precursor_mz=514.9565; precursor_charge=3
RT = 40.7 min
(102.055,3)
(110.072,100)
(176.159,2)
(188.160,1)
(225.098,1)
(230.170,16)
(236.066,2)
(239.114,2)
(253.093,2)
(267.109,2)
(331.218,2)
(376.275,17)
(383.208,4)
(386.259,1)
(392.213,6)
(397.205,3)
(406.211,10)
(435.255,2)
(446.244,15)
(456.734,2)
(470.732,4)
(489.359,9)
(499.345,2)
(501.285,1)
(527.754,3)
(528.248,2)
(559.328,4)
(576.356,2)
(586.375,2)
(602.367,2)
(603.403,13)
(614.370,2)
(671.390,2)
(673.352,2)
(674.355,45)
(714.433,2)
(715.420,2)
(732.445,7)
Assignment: (tmt)-TDLN(deam)HENLK(tmt) (0.99)
Monoisotopic mass: 1541.8455 Da
Mass error: +1.4 ppm
Intensity explained: 89%
Backbone bonds with an ion: 8 of 8
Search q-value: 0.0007
Organism: Oryctolagus cuniculus
Observed mass: 1541.848 Da
Peaks accounted for:
(102.055,3) = imm E
(110.072,100) = imm H
(176.159,2) = unassigned
(188.160,1) = unassigned
(225.098,1) = internal N(deam)H-CO
(230.170,16) = tag ion
(236.066,2) = unassigned
(239.114,2) = internal HE-CO
(253.093,2) = internal N(deam)H
(267.109,2) = internal HE
(331.218,2) = b1
(376.275,17) = y1
(383.208,4) = unassigned
(386.259,1) = unassigned
(392.213,6) = unassigned
(397.205,3) = b5-H2O 2+
(406.211,10) = b5 2+
(435.255,2) = y5 2+
(446.244,15) = b2
(456.734,2) = unassigned
(470.732,4) = b6 2+
(489.359,9) = y2
(499.345,2) = unassigned
(501.285,1) = unassigned
(527.754,3) = b7 2+
(528.248,2) = unassigned
(559.328,4) = b3
(576.356,2) = unassigned
(586.375,2) = y3-NH3
(602.367,2) = unassigned
(603.403,13) = y3
(614.370,2) = unassigned
(671.390,2) = unassigned
(673.352,2) = unassigned
(674.355,45) = b4
(714.433,2) = y4-H2O
(715.420,2) = y4-NH3
(732.445,7) = y4

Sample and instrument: The material is from Oryctolagus cuniculus. Conditions of this sample: strain: New Zealand White; material: left ventricular myocardium; tmt channels: daunorubicin-treated and saline control, 3 animals each. enzyme=trypsin. Measured on Q Exactive (HCD).